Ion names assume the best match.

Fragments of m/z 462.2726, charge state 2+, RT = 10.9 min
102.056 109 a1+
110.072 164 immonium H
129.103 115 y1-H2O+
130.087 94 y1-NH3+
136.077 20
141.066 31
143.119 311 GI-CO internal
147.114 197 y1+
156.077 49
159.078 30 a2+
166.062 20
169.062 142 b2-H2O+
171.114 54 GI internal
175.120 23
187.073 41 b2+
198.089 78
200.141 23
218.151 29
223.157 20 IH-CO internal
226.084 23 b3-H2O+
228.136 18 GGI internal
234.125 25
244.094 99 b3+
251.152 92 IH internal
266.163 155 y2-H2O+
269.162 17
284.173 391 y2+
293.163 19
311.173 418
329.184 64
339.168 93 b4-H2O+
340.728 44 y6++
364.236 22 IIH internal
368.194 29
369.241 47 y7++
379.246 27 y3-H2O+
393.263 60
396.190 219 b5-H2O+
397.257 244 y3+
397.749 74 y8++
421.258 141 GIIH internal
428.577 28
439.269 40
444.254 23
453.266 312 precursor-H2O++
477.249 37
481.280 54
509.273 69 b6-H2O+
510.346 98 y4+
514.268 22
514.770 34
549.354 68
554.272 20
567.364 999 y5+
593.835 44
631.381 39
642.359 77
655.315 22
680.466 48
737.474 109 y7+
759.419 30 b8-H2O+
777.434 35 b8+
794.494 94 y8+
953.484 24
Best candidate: EGGIGIIHK
Confidence in the match: very high
Molecular formula: C41H70N12O12 | Theoretical neutral mass: 922.5236 Da | Precursor mass error: +7.6 ppm | Explained intensity: 76% | Cleavages seen: 8 of 8 | Protein's organism: Acididesulfobacillus acetoxydans | Precursor neutral mass: 922.531 Da | Residues the ladder does not order: none

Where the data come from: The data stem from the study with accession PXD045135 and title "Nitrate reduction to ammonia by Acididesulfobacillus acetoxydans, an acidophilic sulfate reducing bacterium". The material is from Acididesulfobacillus acetoxydans. Sample conditions: strain: DSM 29876; material: cells; medium: anoxic basal medium with glycerol and yeast extract; time: mid-exponential phase; treatment: nitrate as electron acceptor (20 mM nitrate). The proteins underwent trypsin digestion. Fragmentation by HCD; spectra measured on Orbitrap Exploris 480.